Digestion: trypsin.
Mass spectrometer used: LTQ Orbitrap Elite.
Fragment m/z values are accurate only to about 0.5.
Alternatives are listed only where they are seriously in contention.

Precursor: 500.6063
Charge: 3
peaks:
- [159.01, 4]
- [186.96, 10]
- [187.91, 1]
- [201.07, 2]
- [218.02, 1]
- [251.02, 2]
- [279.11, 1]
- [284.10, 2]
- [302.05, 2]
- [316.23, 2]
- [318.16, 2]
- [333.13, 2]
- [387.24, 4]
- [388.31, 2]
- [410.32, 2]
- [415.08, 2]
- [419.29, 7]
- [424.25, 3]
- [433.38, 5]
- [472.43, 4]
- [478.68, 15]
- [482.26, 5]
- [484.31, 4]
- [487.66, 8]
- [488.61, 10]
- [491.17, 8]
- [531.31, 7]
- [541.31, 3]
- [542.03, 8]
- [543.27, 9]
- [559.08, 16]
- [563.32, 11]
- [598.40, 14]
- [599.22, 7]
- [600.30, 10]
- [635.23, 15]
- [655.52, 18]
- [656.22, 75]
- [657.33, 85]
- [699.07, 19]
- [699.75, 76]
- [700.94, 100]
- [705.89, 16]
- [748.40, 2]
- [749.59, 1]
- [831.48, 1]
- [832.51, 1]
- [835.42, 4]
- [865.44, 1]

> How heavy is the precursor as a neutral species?
It is 1498.797 Da, since (m/z − 1.00728) × 3 gives that value.

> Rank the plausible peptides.
VSDILHSIFSSYK[Label:2H(4)]
Estimated confidence: secure
Also possible: -

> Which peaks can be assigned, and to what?
| m/z | ion |
|---|---|
| 159.01 | a(2) |
| 186.96 | b(2) |
| 302.05 | b(3) |
| 333.13 | b(6)++ |
| 387.24 | a(4) |
| 415.08 | b(4) |
| 424.25 | b(8)-H2O++ |
| 433.38 | b(8)++ |
| 541.31 | b(10)-H2O++ |
| 543.27 | y(9)++ |
| 600.30 | y(10)++ |
| 635.23 | y(5) |
| 657.33 | y(11)++ |
| 700.94 | y(12)++ |
| 748.40 | y(6) |
| 749.59 | y(6) M+1 |
| 835.42 | y(7) |
| 865.44 | b(8) |

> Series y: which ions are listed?
y5, y6, y7, y9, y10, y11 and y12.

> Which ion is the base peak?
m/z 700.94: y(12)++, the last 12 residues (SDILHSIFSSYK), charge 2+.